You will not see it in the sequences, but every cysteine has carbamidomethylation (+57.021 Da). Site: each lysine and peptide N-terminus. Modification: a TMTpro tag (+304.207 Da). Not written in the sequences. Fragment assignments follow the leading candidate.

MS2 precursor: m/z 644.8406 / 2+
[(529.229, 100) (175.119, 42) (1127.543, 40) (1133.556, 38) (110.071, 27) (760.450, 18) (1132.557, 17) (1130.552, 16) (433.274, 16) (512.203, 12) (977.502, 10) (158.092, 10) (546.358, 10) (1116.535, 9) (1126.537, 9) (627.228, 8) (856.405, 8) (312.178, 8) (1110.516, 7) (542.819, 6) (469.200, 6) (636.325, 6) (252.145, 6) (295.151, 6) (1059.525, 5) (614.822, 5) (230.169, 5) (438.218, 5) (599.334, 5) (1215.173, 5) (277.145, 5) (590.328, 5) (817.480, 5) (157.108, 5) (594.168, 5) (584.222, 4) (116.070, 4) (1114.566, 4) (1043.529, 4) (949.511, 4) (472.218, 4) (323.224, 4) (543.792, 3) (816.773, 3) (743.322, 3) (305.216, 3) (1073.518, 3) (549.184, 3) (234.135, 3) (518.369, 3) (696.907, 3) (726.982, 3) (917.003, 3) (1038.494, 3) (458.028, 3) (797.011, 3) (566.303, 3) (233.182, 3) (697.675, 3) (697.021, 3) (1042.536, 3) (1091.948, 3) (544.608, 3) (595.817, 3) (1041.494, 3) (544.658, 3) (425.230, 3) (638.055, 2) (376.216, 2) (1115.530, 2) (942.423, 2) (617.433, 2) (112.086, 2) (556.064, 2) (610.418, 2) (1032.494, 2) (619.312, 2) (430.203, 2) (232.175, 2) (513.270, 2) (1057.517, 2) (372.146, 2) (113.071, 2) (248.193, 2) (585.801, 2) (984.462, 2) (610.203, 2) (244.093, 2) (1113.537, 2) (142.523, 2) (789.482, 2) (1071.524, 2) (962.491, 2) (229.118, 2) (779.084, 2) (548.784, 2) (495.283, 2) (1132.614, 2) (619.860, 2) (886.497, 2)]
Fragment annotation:
mz,ion
175.119,y1
312.178,y2
472.218,y3
529.229,y4
743.322,y6
856.405,y7
433.274,b1
546.358,b2
760.450,b4
817.480,b5
977.502,b6
1114.566,b7
157.108,y1-H2O
158.092,y1-NH3
295.151,y2-NH3
512.203,y4-NH3
627.228,y5-NH3
548.784,b7-H2O++
518.369,a2
617.433,a3
789.482,a5
949.511,a6
636.325,parent-NH3++
110.071,imm. H
112.086,imm. R-NH3
305.216,intact tag
Candidate: QLVDGCHR [high, 99%]
Monoisotopic mass: 1287.6678 Da | Backbone bonds with an ion: 6 of 7 | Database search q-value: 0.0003 | Observed mass: 1287.667 Da | Order not shown by the fragments: V3-D4

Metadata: Species: Homo sapiens. Sample details: run type: fraction series; material: spinal cord tissue; extract: high-pH reversed-phase peptide fraction; fraction: 62. enzyme=trypsin. For these measurements the instrument was Orbitrap Astral and fragmentation was done by HCD.